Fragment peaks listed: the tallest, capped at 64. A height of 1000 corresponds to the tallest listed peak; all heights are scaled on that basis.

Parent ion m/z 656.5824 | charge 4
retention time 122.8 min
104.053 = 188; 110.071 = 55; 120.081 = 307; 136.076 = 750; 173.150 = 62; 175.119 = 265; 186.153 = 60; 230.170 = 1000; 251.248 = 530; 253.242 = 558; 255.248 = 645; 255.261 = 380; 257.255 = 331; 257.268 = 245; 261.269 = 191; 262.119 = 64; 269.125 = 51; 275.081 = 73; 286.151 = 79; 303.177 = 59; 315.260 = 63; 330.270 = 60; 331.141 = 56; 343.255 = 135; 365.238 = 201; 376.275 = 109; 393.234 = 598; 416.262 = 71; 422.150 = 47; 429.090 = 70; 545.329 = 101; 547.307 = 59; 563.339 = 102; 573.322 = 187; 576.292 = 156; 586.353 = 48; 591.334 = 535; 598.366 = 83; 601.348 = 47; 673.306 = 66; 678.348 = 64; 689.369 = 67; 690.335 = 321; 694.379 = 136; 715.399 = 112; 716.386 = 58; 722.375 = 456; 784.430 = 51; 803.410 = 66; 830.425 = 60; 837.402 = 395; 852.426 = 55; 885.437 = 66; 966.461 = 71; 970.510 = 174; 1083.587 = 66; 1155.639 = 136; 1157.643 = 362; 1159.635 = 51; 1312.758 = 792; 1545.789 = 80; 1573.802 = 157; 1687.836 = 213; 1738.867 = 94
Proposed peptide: [TMT6plex]-YPTMYSDK[TMT6plex]ENVFNC[Carbamidomethyl]IQR (0.99)
Formula: C110[13C]8H181N27[15N]2O34S2 | Calculated monoisotopic mass: 2622.2976 Da | Matched intensity: 52% | Cleavages seen: 12 of 16 | Source protein: Glutathione S-transferase 3, mitochondrial (A0A3Q2DCQ5) | Residues: 43-59 | Precursor neutral mass: 2622.300 Da | Residues whose order the peaks leave open: P2-T3, S6-E9
Annotation:
104.053 = 188 imm. M; 110.071 = 55 ?; 120.081 = 307 imm. F; 136.076 = 750 imm. Y; 173.150 = 62 ?; 175.119 = 265 y_1+; 186.153 = 60 ?; 230.170 = 1000 intact tag; 251.248 = 530 ?; 253.242 = 558 ?; 255.248 = 645 ?; 255.261 = 380 ?; 257.255 = 331 ?; 257.268 = 245 ?; 261.269 = 191 ?; 262.119 = 64 internal FN; 269.125 = 51 ?; 275.081 = 73 internal NC[Carbamidomethyl]; 286.151 = 79 y_2-NH3+; 303.177 = 59 y_2+; 315.260 = 63 ?; 330.270 = 60 ?; 331.141 = 56 ?; 343.255 = 135 ?; 365.238 = 201 a_1+; 376.275 = 109 ?; 393.234 = 598 b_1+; 416.262 = 71 y_3+; 422.150 = 47 internal FNC[Carbamidomethyl]; 429.090 = 70 ?; 545.329 = 101 ?; 547.307 = 59 ?; 563.339 = 102 a_3+; 573.322 = 187 b_3-H2O+; 576.292 = 156 y_4+; 586.353 = 48 ?; 591.334 = 535 b_3+; 598.366 = 83 ?; 601.348 = 47 internal K[TMT6plex]EN; 673.306 = 66 y_5-NH3+; 678.348 = 64 ?; 689.369 = 67 internal SDK[TMT6plex]E; 690.335 = 321 y_5+; 694.379 = 136 a_4+; 715.399 = 112 ?; 716.386 = 58 ?; 722.375 = 456 b_4+; 784.430 = 51 ?; 803.410 = 66 ?; 830.425 = 60 ?; 837.402 = 395 y_6+; 852.426 = 55 ?; 885.437 = 66 b_5+; 966.461 = 71 ?; 970.510 = 174 ?; 1083.587 = 66 ?; 1155.639 = 136 ?; 1157.643 = 362 ?; 1159.635 = 51 ?; 1312.758 = 792 ?; 1545.789 = 80 ?; 1573.802 = 157 b_9+; 1687.836 = 213 b_10+; 1738.867 = 94 y_12+

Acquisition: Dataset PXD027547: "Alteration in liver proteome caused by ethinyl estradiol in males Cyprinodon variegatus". Source species: Cyprinodon variegatus. Conditions of this sample: run type: fraction series; material: liver; sex: male; TMT mix: 5 ethinyl estradiol 100 ng/L pools and 5 solvent control (DMSO) pools; time: 7 days exposure. Cleaved with trypsin. Data acquired on LTQ Orbitrap Elite.